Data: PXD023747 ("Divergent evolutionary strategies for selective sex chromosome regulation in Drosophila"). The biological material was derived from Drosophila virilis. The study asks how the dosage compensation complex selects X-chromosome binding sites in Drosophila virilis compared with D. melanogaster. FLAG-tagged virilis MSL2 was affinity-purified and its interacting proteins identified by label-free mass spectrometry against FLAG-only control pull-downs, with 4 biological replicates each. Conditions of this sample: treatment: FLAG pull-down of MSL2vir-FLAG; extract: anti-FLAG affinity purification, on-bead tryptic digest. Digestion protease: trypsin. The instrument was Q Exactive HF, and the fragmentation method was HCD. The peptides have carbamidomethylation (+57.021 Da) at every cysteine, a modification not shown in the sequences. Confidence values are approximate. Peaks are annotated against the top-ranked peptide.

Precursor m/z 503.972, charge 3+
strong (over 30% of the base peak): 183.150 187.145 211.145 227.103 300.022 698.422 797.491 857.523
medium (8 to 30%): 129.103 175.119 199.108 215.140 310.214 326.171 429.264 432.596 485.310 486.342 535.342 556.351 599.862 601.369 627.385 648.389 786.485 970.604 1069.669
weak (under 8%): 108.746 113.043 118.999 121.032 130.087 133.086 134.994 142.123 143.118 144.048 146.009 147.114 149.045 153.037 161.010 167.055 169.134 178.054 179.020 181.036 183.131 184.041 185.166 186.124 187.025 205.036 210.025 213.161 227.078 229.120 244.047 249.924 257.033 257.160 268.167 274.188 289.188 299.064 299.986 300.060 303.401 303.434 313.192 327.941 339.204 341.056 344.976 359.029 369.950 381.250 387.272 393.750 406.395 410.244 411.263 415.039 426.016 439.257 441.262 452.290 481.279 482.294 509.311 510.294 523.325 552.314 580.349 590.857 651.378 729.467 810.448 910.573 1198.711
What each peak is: y1+ 175.119, a2+ 187.145, b2+ 215.140, y2-NH3+ 257.160, y2+ 274.188, int(PEV) 326.171, y3+ 387.272, y7++ 393.750, y8++ 429.264, y12+++ 432.596, int(IPEV) 439.257, y4+ 486.342, int(PEVLA) 510.294, y10++ 535.342, y11-H2O++ 590.857, y11++ 599.862, y5+ 601.369, y12++ 648.389, y6+ 729.467, y7+ 786.485, y8+ 857.523, y9+ 970.604, y10+ 1069.669, y11+ 1198.711
Interpretation: TIPEVLAGKDVLVR (99%)
Mods: none; Elemental formula: C68H120N18O20; Explained intensity: 40%; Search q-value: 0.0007; Protein: ATP-dependent RNA helicase (Dvir\GJ19298, B4M1G4); Taxon: Drosophila virilis; Observed mass: 1508.894 Da; Residues whose order the peaks leave open: T1-I2